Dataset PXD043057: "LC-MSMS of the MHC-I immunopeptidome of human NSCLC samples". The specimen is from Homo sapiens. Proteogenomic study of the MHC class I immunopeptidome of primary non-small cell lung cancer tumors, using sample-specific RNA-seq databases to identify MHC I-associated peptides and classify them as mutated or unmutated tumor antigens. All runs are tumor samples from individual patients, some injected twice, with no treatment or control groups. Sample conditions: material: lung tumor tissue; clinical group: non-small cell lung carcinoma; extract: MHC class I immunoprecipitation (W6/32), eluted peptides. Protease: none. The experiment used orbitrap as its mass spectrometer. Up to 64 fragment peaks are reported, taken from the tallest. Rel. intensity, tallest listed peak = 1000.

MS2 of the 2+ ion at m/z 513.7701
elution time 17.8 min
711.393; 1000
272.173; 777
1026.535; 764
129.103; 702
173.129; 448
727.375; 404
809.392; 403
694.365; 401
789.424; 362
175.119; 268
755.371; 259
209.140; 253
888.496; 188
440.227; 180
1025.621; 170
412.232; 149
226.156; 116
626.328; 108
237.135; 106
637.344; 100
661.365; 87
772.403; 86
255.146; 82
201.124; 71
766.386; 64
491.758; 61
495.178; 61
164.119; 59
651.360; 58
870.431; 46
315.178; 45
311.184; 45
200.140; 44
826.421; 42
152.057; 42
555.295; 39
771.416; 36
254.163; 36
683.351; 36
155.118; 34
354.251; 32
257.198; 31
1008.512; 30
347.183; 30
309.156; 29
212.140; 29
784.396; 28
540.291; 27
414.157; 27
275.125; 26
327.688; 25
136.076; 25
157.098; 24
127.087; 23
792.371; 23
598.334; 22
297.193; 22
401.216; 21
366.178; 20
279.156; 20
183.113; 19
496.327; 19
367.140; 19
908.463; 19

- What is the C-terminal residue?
  It is arginine (R).

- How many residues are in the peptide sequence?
  Number of residues: 9.

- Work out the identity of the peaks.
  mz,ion
175.119,y1 +R
272.173,y2 +P
401.216,y3 +E
327.688,y5²⁺ +PR
711.393,y6 +G
826.421,y7 +D
201.124,b2 +TV
626.328,b6
755.371,b7 +E
254.163,y2-H2O
255.146,y2-NH3
540.291,y4-NH3
637.344,y5-NH3
694.365,y6-NH3
809.392,y7-NH3
908.463,y8-NH3
183.113,b2-H2O
173.129,a2
598.334,a6
727.375,a7
1026.535,p
311.184,int GPR
440.227,int GPRE

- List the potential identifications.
  TVDGPREPR
Confidence: 0.99
Could also be: none close

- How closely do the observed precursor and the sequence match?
  The error is +0.2 ppm relative to the theoretical m/z of 513.7700.

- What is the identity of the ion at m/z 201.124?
  m/z 201.124 is b2: the first 2 residues (TV), charge 1+.